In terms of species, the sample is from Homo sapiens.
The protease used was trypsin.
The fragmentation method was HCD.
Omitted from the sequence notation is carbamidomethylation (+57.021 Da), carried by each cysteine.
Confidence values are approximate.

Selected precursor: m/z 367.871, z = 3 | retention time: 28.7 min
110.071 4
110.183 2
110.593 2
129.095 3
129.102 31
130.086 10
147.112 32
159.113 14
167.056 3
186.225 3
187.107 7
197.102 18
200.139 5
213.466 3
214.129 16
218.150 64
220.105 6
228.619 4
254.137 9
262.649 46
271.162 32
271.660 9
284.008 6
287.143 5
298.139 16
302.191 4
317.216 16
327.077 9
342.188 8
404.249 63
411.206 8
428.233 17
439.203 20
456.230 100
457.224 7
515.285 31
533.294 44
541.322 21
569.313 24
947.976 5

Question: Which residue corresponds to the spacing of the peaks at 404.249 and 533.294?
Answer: The separation is 129.045, consistent with glutamate (E) at residue mass 129.043.

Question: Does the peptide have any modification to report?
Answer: None to report.

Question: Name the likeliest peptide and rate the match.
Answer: GRQNLESVAK
Posterior probability: 99%

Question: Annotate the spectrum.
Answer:
129.102  y1-H2O
130.086  y1-NH3
147.112  y1
159.113  y3 2+
187.107  internal SV
197.102  b2-NH3
200.139  y2-H2O
214.129  b2
218.150  y2
220.105  b4-NH3 2+
228.619  b4 2+
317.216  y3
342.188  b3
404.249  y4
428.233  a4
439.203  b4-NH3
456.230  b4
515.285  y5-H2O
533.294  y5
541.322  a5
569.313  b5

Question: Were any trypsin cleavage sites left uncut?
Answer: Total missed: 1 (after R2).

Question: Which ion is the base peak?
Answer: Peak at m/z 456.230, assigned b4: the first 4 residues (GRQN), charge 1+.

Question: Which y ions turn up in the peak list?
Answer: y1, y2, y3, y4 and y5.